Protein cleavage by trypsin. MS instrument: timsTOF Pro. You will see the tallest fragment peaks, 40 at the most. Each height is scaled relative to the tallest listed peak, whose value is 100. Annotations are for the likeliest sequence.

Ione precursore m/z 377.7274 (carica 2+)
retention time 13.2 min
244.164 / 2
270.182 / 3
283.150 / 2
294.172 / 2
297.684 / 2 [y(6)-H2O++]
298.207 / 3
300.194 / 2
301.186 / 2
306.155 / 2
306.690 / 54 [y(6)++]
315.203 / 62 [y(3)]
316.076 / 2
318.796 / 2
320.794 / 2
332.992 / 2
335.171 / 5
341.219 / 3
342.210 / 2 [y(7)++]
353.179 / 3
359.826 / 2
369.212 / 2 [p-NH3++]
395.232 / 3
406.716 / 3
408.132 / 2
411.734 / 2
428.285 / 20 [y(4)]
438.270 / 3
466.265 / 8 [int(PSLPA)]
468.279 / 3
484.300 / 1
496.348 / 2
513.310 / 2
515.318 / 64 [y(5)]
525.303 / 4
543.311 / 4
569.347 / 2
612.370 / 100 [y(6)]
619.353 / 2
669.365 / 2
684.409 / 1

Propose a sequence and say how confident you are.
AAPSLPAK, probability 0.99

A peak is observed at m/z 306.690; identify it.
That peak, m/z 306.690, is y(6)++: the last 6 residues (PSLPAK), charge 2+.